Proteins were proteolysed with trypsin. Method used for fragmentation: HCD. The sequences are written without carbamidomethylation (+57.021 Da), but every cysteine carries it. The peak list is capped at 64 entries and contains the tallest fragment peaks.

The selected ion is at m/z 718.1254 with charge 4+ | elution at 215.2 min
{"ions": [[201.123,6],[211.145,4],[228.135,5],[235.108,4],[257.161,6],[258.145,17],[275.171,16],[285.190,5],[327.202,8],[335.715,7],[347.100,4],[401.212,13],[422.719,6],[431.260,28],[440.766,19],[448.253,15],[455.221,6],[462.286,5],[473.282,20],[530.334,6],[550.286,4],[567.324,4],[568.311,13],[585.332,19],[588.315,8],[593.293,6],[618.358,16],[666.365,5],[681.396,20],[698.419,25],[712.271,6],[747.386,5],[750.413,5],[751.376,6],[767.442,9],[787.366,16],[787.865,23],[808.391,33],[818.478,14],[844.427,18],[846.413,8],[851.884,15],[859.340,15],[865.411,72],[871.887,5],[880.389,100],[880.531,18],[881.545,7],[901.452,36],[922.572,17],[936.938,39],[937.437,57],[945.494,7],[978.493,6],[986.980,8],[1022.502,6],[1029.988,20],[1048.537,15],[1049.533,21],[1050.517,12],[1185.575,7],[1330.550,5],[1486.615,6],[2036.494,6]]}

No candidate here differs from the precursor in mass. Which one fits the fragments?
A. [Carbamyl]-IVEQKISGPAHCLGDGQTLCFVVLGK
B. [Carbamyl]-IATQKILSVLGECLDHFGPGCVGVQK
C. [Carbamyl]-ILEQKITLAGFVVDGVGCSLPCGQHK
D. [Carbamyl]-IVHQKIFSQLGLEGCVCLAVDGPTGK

B fits best.

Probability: 99%
Ion assignments:
y16^2 880.389
y17^2+i 937.437
y17^2 936.938
y9 901.452
y4 431.260
b6 698.419
y14^2+i 787.865
y19^2 1029.988
b6-NH3 681.396
b5 585.332
b8-H2O^2 440.766
y8 844.427
b8-H2O 880.531
y2-NH3 258.145
y2 275.171
y14^2 787.366
y10 1048.537
y15^2 851.884
b5-NH3 568.311
y11 1185.575
y2-H2O 257.161
internal LS 201.123
y5 530.334
y11^2 593.293
y8^2 422.719
y7 747.386
y16-NH3^2 871.887
b2 228.135
b5-H2O 567.324
internal GEC 347.100